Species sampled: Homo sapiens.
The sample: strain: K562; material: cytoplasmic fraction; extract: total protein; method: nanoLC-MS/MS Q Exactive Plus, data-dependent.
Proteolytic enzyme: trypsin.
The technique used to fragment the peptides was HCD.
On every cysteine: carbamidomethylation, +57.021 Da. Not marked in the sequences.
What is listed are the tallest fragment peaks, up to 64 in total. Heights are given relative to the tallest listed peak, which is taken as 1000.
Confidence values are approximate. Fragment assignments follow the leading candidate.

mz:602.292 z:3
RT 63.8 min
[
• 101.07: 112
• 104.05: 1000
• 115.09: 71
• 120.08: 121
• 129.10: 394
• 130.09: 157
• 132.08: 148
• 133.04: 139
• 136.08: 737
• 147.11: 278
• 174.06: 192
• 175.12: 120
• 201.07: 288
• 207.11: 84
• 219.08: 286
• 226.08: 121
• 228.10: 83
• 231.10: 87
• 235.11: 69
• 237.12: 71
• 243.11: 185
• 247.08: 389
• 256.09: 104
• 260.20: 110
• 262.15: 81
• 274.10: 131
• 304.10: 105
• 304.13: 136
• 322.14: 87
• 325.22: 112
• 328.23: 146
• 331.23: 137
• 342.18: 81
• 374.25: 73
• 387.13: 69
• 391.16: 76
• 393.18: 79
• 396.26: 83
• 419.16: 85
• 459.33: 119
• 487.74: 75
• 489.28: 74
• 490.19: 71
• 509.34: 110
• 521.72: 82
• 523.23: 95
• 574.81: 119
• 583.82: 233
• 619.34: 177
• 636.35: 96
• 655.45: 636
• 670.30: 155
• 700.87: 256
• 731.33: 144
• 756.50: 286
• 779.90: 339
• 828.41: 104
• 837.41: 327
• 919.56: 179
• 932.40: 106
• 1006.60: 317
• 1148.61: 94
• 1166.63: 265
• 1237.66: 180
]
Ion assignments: y1 = 147.11; y2 = 260.20; y3 = 331.23; y4 = 459.33; y6 = 655.45; y6²⁺ = 328.23; y7 = 756.50; y8 = 919.56; y9 = 1006.60; y10 = 1166.63; y10²⁺ = 583.82; y11 = 1237.66; y11²⁺ = 619.34; y12²⁺ = 700.87; y14²⁺ = 779.90; y15²⁺ = 837.41; b2 = 247.08; b3 = 304.10; y1-H2O = 129.10; y1-NH3 = 130.09; y10-H2O = 1148.61; y10-H2O²⁺ = 574.81; y15-H2O²⁺ = 828.41; b4-H2O = 387.13; a2 = 219.08; int(YA-CO) = 207.11; int(YA) = 235.11; int(DGT-H2O) = 256.09; int(DGT) = 274.10; int(GTY-H2O) = 304.13; int(GTY) = 322.14; int(PVK) = 325.22; int(GTYA) = 393.18; int(PVKA) = 396.26; int(PVKAI) = 509.34; immonium M = 104.05; immonium C(cam) = 133.04; immonium Y = 136.08
Sequences that fit: {"MDGTYACSYTPVKAIK": "confident"}
Modifications: only the fixed ones
Molecular formula: C79H125N19O25S2
Intensity explained: 75%
From protein: Filamin-B (FLNB, O75369)
Position in protein: 700-715
Taxon: Homo sapiens
Observed mass: 1803.854 Da
Order taken from the database: P11-V12